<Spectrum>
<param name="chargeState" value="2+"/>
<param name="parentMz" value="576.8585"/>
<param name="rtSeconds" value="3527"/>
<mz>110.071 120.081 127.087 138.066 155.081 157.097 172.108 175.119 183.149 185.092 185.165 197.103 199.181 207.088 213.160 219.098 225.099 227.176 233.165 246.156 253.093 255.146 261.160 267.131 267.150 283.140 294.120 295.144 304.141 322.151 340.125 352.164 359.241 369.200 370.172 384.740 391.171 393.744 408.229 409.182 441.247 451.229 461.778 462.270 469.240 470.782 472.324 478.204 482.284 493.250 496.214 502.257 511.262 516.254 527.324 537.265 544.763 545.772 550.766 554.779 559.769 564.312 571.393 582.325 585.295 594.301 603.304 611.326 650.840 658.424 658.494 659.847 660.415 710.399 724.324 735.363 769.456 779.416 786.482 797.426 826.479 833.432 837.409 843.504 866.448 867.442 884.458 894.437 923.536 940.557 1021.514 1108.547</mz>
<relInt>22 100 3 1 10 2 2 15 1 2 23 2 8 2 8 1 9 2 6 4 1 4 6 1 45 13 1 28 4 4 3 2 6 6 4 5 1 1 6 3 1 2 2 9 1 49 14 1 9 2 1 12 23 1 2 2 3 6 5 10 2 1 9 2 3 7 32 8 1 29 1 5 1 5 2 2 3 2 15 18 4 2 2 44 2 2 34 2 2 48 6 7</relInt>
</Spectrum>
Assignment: VLPGQSVLLAR
How sure: 99%
Bond coverage: 10 of 10; Observed mass: 1151.702 Da; Residues whose order the peaks leave open: none
Assignments: y1 = 175.119; y2 = 246.156; y3 = 359.241; y4 = 472.324; y5 = 571.393; y6 = 658.424; y7 = 786.482; y7^2 = 393.744; y8 = 843.504; y9 = 940.557; y9^2 = 470.782; y10^2 = 527.324; b2 = 213.160; b6 = 582.325; y7-NH3 = 769.456; y7-H2O^2 = 384.740; y8-NH3 = 826.479; y9-NH3 = 923.536; y9-H2O^2 = 461.778; y9-NH3^2 = 462.270; b6-H2O = 564.312; a2 = 185.165; int. PGQ = 283.140; int. PGQS = 370.172; int. PGQSV = 469.240

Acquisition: The peptides result from digestion with trypsin. MS2 spectra: HCD, acquired on Orbitrap Exploris 480.